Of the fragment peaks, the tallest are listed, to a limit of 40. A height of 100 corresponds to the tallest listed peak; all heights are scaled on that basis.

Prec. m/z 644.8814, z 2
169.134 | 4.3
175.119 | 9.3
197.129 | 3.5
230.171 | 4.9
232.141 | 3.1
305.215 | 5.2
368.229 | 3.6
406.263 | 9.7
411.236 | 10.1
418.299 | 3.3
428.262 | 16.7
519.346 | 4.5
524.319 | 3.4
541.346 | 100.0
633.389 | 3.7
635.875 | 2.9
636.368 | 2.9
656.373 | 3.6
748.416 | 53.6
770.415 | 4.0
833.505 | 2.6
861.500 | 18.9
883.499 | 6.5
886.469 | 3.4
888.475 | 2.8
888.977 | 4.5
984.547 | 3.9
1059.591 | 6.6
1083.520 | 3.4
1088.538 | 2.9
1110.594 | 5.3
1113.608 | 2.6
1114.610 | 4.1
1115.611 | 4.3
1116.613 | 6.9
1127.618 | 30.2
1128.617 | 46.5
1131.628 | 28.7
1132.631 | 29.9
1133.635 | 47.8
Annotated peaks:
- 175.119: y1
- 232.141: y2
- 428.262: y4
- 541.346: y5
- 656.373: y6
- 770.415: y7
- 883.499: y8
- 406.263: b1
- 519.346: b2
- 633.389: b3
- 748.416: b4
- 861.500: b5
- 411.236: y4-NH3
- 524.319: y5-NH3
- 833.505: a5
- 635.875: precursor-H2O^2
- 636.368: precursor-NH3^2
- 169.134: PV-CO internal
- 197.129: PV internal
- 305.215: whole tag
Matches: {"[TMTpro]-TINDLPVGR": "50%", "[TMTpro]-TLNDLPVGR": "50%"}
Neutral mass: 1287.748 Da

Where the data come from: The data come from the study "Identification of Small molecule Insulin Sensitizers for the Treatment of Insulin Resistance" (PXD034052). The origin of the sample is Mus musculus. Proteins were digested with trypsin. Which instrument and fragmentation? Orbitrap Eclipse and HCD.